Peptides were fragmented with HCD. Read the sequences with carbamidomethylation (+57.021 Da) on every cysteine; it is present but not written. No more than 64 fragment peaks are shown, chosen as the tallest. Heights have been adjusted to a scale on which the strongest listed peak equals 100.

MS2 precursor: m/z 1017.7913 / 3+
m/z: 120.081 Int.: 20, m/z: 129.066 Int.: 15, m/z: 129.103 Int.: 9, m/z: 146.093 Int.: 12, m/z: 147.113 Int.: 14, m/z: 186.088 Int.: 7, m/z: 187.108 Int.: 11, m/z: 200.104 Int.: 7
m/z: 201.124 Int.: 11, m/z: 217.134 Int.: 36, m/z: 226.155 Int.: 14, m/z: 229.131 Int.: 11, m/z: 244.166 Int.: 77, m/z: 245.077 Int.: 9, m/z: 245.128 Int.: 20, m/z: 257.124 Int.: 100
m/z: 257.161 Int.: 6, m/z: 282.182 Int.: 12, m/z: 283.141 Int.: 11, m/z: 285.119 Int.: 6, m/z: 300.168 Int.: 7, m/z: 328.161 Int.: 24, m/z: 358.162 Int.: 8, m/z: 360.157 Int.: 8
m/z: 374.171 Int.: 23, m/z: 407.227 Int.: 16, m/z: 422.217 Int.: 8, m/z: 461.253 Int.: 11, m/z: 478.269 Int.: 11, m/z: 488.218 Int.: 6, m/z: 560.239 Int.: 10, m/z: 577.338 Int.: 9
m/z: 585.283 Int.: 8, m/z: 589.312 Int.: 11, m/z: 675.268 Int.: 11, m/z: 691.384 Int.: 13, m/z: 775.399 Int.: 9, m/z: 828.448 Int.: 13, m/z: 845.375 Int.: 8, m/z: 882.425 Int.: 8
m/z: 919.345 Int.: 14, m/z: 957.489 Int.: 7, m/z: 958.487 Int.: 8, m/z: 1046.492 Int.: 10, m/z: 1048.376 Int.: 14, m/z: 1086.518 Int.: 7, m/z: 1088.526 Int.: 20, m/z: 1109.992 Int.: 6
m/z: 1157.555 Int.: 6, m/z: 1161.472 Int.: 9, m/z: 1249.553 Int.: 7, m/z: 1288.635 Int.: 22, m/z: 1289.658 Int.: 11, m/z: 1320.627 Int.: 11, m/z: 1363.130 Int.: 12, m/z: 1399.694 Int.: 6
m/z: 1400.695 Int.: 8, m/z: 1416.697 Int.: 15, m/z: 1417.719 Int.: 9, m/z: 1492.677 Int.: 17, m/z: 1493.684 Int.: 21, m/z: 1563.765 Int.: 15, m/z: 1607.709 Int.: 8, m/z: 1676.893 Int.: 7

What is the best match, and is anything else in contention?
1. AGQAPFEGEDEDELFQSIMEHNVAYPK - 99%

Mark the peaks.
120.081: imm(F), 129.066: b2, 129.103: y1-18, 147.113: y1, 186.088: int GQ, 200.104: int QA, 201.124: int SI, 217.134: int PF-28, 226.155: y2-18, 229.131: a3, 244.166: y2, 245.077: int ED, 245.128: int PF, 257.124: b3, 300.168: a4, 328.161: b4, 358.162: int DEL, 374.171: int PFE, 407.227: y3, 422.217: int HNVA, 478.269: y4, 560.239: int PFEGE, 577.338: y5, 691.384: y6, 828.448: y7, 957.489: y8, 958.487: y8 13C, 1088.526: y9, 1288.635: y11, 1416.697: y12, 1563.765: y13

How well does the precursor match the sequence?
Against the calculated m/z of 1017.7941, the error is -2.7 ppm.

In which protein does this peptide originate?
Protein kinase C beta type (PRKCB, P05771), residues 536 to 562.